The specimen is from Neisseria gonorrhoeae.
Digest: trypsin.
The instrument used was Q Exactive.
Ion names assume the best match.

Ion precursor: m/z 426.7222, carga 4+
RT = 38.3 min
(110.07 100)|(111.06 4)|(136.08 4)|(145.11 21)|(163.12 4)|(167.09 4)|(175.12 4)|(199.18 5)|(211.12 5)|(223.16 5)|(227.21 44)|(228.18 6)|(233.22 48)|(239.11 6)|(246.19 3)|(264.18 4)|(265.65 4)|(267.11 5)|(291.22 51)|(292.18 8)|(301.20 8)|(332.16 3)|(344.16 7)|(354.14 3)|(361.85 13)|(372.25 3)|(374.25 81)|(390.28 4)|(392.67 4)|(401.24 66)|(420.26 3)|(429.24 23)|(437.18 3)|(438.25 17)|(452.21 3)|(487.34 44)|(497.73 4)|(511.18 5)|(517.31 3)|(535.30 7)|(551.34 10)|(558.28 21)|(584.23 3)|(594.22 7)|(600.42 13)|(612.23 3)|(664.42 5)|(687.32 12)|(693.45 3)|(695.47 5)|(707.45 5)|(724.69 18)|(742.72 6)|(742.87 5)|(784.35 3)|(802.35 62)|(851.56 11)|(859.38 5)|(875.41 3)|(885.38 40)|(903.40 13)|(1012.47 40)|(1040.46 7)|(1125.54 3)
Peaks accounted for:
mz,ion
291.22,y1 +K(+144.10)
438.25,y2 +M(+15.99)
551.34,y3 +I
664.42,y4 +I
401.24,y5²⁺ +H
292.18,b1 +(+144.10)-F
429.24,b2 +H
558.28,b3 +E
687.32,b4 +E
344.16,b4²⁺
802.35,b5 +D
903.40,b6 +T
452.21,b6²⁺
1040.46,b7 +H
374.25,y2-CH4SO
211.12,y2-NH3²⁺
487.34,y3-CH4SO
600.42,y4-CH4SO
784.35,b5-H2O
392.67,b5-H2O²⁺
885.38,b6-H2O
264.18,a1
875.41,a6
1012.47,a7
239.11,internal TH
267.11,internal HE
354.14,internal DTH
511.18,internal HEED
110.07,H immonium
145.11,whole tag
Top hit: (+144.10)-FHEEDTHIIM(+15.99)K(+144.10) (99%)
Bond coverage: 10 of 10
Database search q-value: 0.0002